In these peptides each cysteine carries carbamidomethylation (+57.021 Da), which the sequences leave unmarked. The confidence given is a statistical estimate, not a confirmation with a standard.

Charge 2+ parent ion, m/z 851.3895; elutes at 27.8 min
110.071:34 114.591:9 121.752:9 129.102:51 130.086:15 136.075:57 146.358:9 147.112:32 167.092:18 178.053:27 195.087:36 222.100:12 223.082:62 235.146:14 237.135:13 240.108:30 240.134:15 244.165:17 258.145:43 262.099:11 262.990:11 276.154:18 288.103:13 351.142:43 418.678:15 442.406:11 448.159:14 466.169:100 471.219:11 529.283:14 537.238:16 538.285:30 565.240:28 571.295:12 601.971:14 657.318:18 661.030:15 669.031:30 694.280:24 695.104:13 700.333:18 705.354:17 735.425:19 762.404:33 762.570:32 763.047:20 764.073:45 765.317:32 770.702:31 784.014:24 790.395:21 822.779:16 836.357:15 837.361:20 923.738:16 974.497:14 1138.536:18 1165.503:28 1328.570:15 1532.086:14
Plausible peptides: {"[+27.9949]-GHQDVEAAQAEYVEK": 0.80, "something unlisted": 0.20}
Neutral mass: 1700.764 Da
Fragment ions:
- imm H, 110.071
- y1-H2O, 129.102
- y1-NH3, 130.086
- imm Y, 136.075
- y1, 147.112
- a2, 195.087
- b2, 223.082
- y2-H2O, 258.145
- y2, 276.154
- b3, 351.142
- b8^2, 418.678
- b4-H2O, 448.159
- b4, 466.169
- a5, 537.238
- y4, 538.285
- b5, 565.240
- b6, 694.280
- b7, 765.317
- b8, 836.357

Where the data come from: The sample originates from Mus musculus. Sample details: material: keratinocytes; genotype: Cre-inducible TurboID-MAP3K1 transgenic. Cleaved with trypsin. The peptide ions were fragmented by HCD; the mass spectrometer was Orbitrap Eclipse.